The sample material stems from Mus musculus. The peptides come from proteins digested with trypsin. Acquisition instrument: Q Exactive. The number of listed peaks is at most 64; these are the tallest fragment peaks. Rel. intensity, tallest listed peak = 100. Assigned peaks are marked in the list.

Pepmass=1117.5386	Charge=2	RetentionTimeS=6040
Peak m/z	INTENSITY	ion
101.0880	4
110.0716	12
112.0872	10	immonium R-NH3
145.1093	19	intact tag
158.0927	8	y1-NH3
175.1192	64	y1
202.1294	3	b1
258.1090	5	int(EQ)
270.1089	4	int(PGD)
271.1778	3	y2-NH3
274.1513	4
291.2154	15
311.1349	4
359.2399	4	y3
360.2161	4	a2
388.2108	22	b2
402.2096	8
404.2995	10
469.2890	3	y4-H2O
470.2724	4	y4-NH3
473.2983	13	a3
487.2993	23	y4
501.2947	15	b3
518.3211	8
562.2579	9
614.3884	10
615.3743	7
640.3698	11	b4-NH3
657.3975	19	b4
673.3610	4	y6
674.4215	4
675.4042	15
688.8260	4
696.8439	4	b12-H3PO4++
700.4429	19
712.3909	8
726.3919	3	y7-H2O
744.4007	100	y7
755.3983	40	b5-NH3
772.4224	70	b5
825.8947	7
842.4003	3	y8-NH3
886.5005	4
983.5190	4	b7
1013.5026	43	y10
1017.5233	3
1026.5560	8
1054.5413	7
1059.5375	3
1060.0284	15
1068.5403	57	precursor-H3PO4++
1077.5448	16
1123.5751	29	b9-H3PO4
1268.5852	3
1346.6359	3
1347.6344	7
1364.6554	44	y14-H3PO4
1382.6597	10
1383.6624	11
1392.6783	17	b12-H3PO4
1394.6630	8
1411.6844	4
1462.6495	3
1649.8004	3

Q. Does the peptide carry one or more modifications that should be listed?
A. Yes, the peptide has an iTRAQ 4-plex tag on the N-terminus and phosphorylation on S9.

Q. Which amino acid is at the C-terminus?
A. R = arginine.

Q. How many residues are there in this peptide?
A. The peptide has 19 residues.

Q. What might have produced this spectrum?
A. (+144.10)-GWLRDPNAS(+79.97)PGDAGEQAIR - very likely

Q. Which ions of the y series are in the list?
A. y1, y3, y4, y6, y7 and y10.

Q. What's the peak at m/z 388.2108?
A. m/z 388.2108 = b2; the first 2 residues (GW), charge 1+.

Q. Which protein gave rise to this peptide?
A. Vinculin (Vcl, Q64727), residues 282 to 300.

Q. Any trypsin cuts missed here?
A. 1, on the C-terminal side of R4.